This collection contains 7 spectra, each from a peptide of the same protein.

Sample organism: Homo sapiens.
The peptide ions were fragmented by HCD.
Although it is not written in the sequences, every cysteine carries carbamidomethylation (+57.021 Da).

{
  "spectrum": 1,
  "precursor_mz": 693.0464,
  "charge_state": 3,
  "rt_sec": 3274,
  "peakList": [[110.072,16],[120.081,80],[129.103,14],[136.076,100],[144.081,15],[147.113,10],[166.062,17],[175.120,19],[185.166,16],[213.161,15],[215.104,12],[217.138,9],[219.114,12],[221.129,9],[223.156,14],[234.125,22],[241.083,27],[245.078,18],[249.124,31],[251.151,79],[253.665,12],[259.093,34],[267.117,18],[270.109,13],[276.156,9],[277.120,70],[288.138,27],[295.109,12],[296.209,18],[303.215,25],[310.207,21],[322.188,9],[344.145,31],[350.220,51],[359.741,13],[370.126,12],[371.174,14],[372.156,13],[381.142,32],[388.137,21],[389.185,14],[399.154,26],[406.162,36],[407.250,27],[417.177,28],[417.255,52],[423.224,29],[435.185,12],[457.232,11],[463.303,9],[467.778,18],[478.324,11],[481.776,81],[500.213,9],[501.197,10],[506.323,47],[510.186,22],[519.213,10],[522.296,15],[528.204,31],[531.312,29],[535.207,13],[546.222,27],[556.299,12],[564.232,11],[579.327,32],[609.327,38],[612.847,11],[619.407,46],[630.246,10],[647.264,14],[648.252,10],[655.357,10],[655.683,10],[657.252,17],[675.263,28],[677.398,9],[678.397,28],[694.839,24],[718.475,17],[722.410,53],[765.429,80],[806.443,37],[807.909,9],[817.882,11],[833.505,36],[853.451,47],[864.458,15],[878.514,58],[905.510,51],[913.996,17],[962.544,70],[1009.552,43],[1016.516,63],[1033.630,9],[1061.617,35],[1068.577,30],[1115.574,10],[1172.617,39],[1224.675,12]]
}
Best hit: RLHVIVDEVYMLSVFEK - confident
Assigned peaks:
m/z 110.072: imm H
m/z 120.081: imm F
m/z 129.103: y1-H2O+
m/z 136.076: imm Y
m/z 147.113: y1+
m/z 253.665: b4++
m/z 276.156: y2+
m/z 310.207: b5++
m/z 344.145: internal-VDE
m/z 350.220: internal-LHV
m/z 359.741: b6++
m/z 407.250: b3+
m/z 417.255: b7++
m/z 423.224: y3+
m/z 457.232: internal-IVDE
m/z 463.303: internal-LHVI
m/z 478.324: a4+
m/z 481.776: b8++
m/z 506.323: b4+
m/z 522.296: y4+
m/z 531.312: b9++
m/z 609.327: y5+
m/z 612.847: b10++
m/z 619.407: b5+
m/z 718.475: b6+
m/z 722.410: y6+
m/z 833.505: b7+
m/z 853.451: y7+
m/z 962.544: b8+
m/z 1016.516: y8+
m/z 1061.617: b9+
m/z 1115.574: y9+
m/z 1224.675: b10+

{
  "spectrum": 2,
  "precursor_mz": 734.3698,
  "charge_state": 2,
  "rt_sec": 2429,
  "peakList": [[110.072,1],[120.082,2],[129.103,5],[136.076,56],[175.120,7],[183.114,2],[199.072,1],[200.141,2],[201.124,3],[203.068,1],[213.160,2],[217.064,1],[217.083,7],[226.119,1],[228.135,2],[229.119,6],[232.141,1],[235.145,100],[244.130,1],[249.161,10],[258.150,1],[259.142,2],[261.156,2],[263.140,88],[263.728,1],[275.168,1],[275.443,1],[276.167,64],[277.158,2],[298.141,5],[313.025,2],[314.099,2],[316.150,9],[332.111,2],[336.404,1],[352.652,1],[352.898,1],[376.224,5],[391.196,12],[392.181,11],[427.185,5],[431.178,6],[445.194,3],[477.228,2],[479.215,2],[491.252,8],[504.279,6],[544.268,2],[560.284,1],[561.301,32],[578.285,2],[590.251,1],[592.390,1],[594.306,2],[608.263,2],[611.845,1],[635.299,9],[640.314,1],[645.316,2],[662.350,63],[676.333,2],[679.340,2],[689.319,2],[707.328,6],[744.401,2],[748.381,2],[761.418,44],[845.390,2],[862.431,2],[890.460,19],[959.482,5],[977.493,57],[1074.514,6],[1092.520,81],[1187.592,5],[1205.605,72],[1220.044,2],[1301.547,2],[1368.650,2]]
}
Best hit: VYLDSEVTGLDTR - confident
Assigned peaks:
m/z 136.076: imm Y
m/z 175.120: y1+
m/z 183.114: internal-VT-H2O
m/z 199.072: internal-SE-H2O
m/z 201.124: internal-VT
m/z 203.068: internal-DS
m/z 217.083: internal-SE
m/z 229.119: internal-LD
m/z 235.145: a2+
m/z 249.161: internal-YL-CO
m/z 259.142: y2-NH3+
m/z 263.140: b2+
m/z 276.167: y2+
m/z 277.158: internal-YL
m/z 298.141: internal-LDS-H2O
m/z 314.099: internal-DSE-H2O
m/z 316.150: internal-LDS
m/z 332.111: internal-DSE
m/z 376.224: b3+
m/z 391.196: y3+
m/z 392.181: internal-YLD
m/z 431.178: internal-DSEV
m/z 445.194: internal-LDSE
m/z 479.215: internal-YLDS
m/z 491.252: b4+
m/z 504.279: y4+
m/z 561.301: y5+
m/z 578.285: b5+
m/z 594.306: y11-H2O++
m/z 645.316: y6-NH3+
m/z 662.350: y6+
m/z 689.319: b6-H2O+
m/z 707.328: b6+
m/z 761.418: y7+
m/z 890.460: y8+
m/z 959.482: y9-H2O+
m/z 977.493: y9+
m/z 1074.514: y10-H2O+
m/z 1092.520: y10+
m/z 1187.592: y11-H2O+
m/z 1205.605: y11+

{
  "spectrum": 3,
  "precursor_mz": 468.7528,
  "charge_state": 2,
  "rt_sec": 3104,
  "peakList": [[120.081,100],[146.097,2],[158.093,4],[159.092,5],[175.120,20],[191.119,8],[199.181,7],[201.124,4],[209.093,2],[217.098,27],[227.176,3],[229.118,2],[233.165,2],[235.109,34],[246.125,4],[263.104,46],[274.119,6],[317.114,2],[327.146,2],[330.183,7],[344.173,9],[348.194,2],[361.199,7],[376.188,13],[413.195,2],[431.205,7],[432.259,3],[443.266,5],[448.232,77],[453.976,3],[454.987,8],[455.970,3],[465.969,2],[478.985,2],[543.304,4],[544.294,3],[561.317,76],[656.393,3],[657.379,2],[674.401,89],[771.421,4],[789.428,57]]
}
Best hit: FDLLSWR - confident
Assigned peaks:
m/z 120.081: imm F
m/z 158.093: y1-NH3+
m/z 159.092: imm W
m/z 175.120: y1+
m/z 199.181: internal-LL-CO
m/z 201.124: internal-LS
m/z 227.176: internal-LL
m/z 229.118: internal-DL
m/z 235.109: a2+
m/z 246.125: internal-SW-CO
m/z 263.104: b2+
m/z 274.119: internal-SW
m/z 344.173: y2-NH3+
m/z 348.194: a3+
m/z 361.199: y2+
m/z 376.188: b3+
m/z 431.205: y3-NH3+
m/z 448.232: y3+
m/z 543.304: y4-H2O+
m/z 544.294: y4-NH3+
m/z 561.317: y4+
m/z 656.393: y5-H2O+
m/z 657.379: y5-NH3+
m/z 674.401: y5+
m/z 771.421: y6-H2O+
m/z 789.428: y6+

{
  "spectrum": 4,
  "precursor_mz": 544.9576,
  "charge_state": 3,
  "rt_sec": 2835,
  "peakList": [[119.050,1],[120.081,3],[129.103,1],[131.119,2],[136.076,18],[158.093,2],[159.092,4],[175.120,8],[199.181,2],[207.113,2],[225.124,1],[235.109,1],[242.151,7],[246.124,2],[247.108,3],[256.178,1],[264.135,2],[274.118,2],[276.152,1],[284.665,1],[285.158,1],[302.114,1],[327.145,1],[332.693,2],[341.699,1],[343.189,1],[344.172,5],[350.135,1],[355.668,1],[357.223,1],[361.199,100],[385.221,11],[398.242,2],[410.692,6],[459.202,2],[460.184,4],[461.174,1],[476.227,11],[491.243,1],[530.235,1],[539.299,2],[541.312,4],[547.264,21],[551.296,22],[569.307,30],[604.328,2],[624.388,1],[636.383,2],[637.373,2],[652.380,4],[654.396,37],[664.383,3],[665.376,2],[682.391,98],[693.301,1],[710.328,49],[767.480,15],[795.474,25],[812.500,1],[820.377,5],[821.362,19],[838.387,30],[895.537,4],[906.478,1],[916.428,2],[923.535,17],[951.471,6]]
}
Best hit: RVEPSLLQYADWR - confident
Assigned peaks:
m/z 136.076: imm Y
m/z 158.093: y1-NH3+
m/z 159.092: imm W
m/z 175.120: y1+
m/z 207.113: internal-YA-CO
m/z 235.109: internal-YA
m/z 242.151: internal-LQ
m/z 256.178: b2+
m/z 274.118: internal-DW-CO
m/z 276.152: b5-H2O++
m/z 285.158: b5++
m/z 302.114: internal-DW
m/z 332.693: b6-H2O++
m/z 341.699: b6++
m/z 343.189: y2-H2O+
m/z 344.172: y2-NH3+
m/z 350.135: internal-YAD
m/z 355.668: y5++
m/z 357.223: a3+
m/z 361.199: y2+
m/z 385.221: b3+
m/z 398.242: b7++
m/z 410.692: y6-H2O++
m/z 459.202: y3-NH3+
m/z 476.227: y3+
m/z 530.235: y4-NH3+
m/z 541.312: a5+
m/z 547.264: y4+
m/z 551.296: b5-H2O+
m/z 569.307: b5+
m/z 654.396: a6+
m/z 664.383: b6-H2O+
m/z 682.391: b6+
m/z 693.301: y5-NH3+
m/z 710.328: y5+
m/z 767.480: a7+
m/z 795.474: b7+
m/z 820.377: y6-H2O+
m/z 821.362: y6-NH3+
m/z 838.387: y6+
m/z 895.537: a8+
m/z 923.535: b8+
m/z 951.471: y7+

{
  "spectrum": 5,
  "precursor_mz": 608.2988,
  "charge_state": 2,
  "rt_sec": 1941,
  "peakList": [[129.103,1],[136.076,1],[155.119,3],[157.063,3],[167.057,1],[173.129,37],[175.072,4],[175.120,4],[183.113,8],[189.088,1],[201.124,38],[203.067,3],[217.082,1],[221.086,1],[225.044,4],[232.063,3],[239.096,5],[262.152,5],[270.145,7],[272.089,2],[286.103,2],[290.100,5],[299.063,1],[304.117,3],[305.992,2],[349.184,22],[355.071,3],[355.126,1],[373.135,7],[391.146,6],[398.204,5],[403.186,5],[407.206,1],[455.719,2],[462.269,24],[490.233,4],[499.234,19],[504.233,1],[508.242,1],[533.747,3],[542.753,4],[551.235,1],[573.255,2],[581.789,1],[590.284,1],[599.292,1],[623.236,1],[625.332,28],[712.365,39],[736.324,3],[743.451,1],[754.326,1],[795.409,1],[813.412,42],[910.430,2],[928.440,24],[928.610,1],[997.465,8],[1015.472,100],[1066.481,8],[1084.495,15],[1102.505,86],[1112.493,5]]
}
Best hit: ISSDTSYLSSR - confident
Assigned peaks:
m/z 136.076: imm Y
m/z 157.063: internal-SS-H2O
m/z 173.129: a2+
m/z 175.072: internal-SS
m/z 175.120: y1+
m/z 183.113: b2-H2O+
m/z 189.088: internal-TS
m/z 201.124: b2+
m/z 203.067: internal-SD
m/z 217.082: internal-DT
m/z 262.152: y2+
m/z 270.145: b3-H2O+
m/z 272.089: internal-SSD-H2O
m/z 286.103: internal-SDT-H2O
m/z 290.100: internal-SSD
m/z 304.117: internal-SDT
m/z 349.184: y3+
m/z 391.146: internal-SSDT
m/z 398.204: y7-H2O++
m/z 403.186: b4+
m/z 407.206: y7++
m/z 455.719: y8-H2O++
m/z 462.269: y4+
m/z 499.234: y9-H2O++
m/z 504.233: b5+
m/z 508.242: y9++
m/z 542.753: y10-H2O++
m/z 573.255: b6-H2O+
m/z 599.292: precursor-H2O++
m/z 625.332: y5+
m/z 712.365: y6+
m/z 736.324: b7-H2O+
m/z 754.326: b7+
m/z 795.409: y7-H2O+
m/z 813.412: y7+
m/z 910.430: y8-H2O+
m/z 928.440: y8+
m/z 997.465: y9-H2O+
m/z 1015.472: y9+
m/z 1084.495: y10-H2O+
m/z 1102.505: y10+

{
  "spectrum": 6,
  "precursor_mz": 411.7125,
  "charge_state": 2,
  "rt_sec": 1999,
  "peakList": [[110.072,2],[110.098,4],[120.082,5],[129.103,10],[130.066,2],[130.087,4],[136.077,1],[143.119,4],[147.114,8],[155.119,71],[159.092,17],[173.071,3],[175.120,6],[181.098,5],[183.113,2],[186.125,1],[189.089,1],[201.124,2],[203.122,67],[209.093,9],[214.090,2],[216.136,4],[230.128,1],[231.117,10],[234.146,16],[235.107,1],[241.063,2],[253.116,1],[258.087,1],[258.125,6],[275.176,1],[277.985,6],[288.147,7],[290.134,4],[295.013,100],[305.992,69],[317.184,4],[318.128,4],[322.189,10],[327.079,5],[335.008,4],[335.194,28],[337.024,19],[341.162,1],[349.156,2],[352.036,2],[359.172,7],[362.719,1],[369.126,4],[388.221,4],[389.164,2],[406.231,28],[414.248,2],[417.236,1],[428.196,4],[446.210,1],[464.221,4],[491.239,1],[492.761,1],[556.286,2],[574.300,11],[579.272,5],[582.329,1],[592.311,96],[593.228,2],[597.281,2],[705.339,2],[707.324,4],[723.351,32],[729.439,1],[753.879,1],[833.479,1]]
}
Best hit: VMWATSK - confident
Assigned peaks:
m/z 129.103: y1-H2O+
m/z 130.087: y1-NH3+
m/z 147.114: y1+
m/z 159.092: imm W
m/z 189.089: internal-TS
m/z 203.122: a2+
m/z 216.136: y2-H2O+
m/z 230.128: internal-WA-CO
m/z 231.117: b2+
m/z 234.146: y2+
m/z 258.125: internal-WA
m/z 288.147: y5-NH3++
m/z 290.134: internal-MW-CO
m/z 317.184: y3-H2O+
m/z 318.128: internal-MW
m/z 335.194: y3+
m/z 341.162: internal-WAT-H2O
m/z 359.172: internal-WAT
m/z 388.221: y4-H2O+
m/z 389.164: internal-MWA
m/z 406.231: y4+
m/z 574.300: y5-H2O+
m/z 592.311: y5+
m/z 705.339: y6-H2O+
m/z 723.351: y6+

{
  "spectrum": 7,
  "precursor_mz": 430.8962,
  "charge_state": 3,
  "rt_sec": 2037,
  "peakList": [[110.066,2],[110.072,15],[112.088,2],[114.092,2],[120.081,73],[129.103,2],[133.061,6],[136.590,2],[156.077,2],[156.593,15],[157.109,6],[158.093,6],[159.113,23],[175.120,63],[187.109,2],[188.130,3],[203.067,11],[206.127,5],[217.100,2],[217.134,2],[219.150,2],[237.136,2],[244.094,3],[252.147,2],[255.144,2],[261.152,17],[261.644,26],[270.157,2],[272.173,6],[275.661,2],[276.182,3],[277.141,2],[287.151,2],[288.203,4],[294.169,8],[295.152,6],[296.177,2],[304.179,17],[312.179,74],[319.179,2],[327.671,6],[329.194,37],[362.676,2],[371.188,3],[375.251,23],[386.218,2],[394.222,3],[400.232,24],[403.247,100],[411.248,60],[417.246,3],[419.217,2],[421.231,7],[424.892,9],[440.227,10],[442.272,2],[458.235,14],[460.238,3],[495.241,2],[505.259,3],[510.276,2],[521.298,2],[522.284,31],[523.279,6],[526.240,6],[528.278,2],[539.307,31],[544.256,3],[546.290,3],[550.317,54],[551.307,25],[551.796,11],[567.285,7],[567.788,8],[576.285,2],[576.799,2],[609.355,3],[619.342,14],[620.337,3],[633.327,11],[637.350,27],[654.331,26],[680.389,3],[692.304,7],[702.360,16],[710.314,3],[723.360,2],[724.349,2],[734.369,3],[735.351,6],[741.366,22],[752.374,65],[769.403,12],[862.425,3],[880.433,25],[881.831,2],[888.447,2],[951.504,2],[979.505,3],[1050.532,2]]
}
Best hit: RFVFSDQVHR - confident
Assigned peaks:
m/z 110.072: imm H
m/z 112.088: imm R-NH3
m/z 120.081: imm F
m/z 156.593: y2++
m/z 157.109: y1-H2O+
m/z 158.093: y1-NH3+
m/z 175.120: y1+
m/z 203.067: internal-SD
m/z 206.127: y3++
m/z 237.136: internal-VH
m/z 244.094: internal-DQ
m/z 261.644: y4-NH3++
m/z 270.157: y4++
m/z 275.661: b4++
m/z 276.182: a2+
m/z 287.151: b2-NH3+
m/z 294.169: y2-H2O+
m/z 295.152: y2-NH3+
m/z 304.179: b2+
m/z 312.179: y2+
m/z 319.179: b5++
m/z 327.671: y5++
m/z 362.676: y6-NH3++
m/z 371.188: y6++
m/z 375.251: a3+
m/z 386.218: b3-NH3+
m/z 394.222: y3-NH3+
m/z 403.247: b3+
m/z 411.248: y3+
m/z 424.892: precursor-H2O+++
m/z 521.298: y4-H2O+
m/z 522.284: y4-NH3+
m/z 539.307: y4+
m/z 550.317: b4+
m/z 567.788: y9++
m/z 609.355: a5+
m/z 619.342: b5-H2O+
m/z 637.350: b5+
m/z 654.331: y5+
m/z 723.360: y6-H2O+
m/z 734.369: b6-H2O+
m/z 735.351: b6-NH3+
m/z 741.366: y6+
m/z 752.374: b6+
m/z 862.425: b7-H2O+
m/z 880.433: b7+
m/z 951.504: a8+
m/z 979.505: b8+

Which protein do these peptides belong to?
1-aminocyclopropane-1-carboxylate synthase-like protein 1 (ACCS, Q96QU6).

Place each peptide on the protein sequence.
ISSDTSYLSSR (56-66), FDLLSWR (110-116), RVEPSLLQYADWR (124-136), VYLDSEVTGLDTR (213-225), RLHVIVDEVYMLSVFEK (280-296), VMWATSK (317-323), RFVFSDQVHR (457-466).

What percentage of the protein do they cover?
16% of the protein: 78 of 501 residues.